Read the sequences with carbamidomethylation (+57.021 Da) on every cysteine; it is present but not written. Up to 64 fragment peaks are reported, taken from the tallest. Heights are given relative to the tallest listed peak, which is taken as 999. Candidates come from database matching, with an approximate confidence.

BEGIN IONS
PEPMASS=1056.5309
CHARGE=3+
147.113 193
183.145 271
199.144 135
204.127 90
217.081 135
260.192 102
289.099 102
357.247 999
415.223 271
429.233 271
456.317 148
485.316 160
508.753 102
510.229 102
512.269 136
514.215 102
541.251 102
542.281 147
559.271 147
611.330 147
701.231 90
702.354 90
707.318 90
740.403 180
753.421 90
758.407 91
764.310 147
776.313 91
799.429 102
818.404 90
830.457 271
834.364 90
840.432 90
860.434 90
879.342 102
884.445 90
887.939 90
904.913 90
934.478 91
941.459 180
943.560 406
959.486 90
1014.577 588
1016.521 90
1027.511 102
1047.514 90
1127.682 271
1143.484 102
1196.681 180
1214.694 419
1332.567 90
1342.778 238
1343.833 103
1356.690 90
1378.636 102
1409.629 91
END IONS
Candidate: VVSEITESNGSSSMASVCGASLALMDAGVPIK 90%
Modifications: only the fixed ones; Elemental formula: C131H223N35O49S3; Monoisotopic mass: 3166.5196 Da; Matched intensity: 50%; Cleavages seen: 13 of 31; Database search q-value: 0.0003; Protein match: Polyribonucleotide nucleotidyltransferase (pnp, Q8X9M3); Residues: 427-458; Neutral mass: 3166.571 Da; Residues the ladder does not order: S3-E4, I5-E7, S8-N9, G10-C18, G19-A20, A23-L24, M25-G28
Labelled peaks: {"147.11": "y_1+", "199.14": "b_2+", "260.19": "y_2+", "289.10": "int(CGA)", "357.25": "y_3+", "415.22": "b_4+", "456.32": "y_4+", "611.33": "b_6-H2O+", "740.40": "b_7-H2O+", "758.41": "b_7+", "830.46": "y_8+", "941.46": "b_9-H2O+", "959.49": "b_9+", "1014.58": "y_10+", "1127.68": "y_11+", "1196.68": "y_12-H2O+", "1214.69": "y_12+", "1342.78": "y_14+"}

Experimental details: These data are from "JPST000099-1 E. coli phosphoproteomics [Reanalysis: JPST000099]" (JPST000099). The biological source of the sample is Escherichia coli. Sample conditions: extract: phosphopeptide enrichment. The peptides come from proteins digested with trypsin. Acquisition instrument: TripleTOF 5600.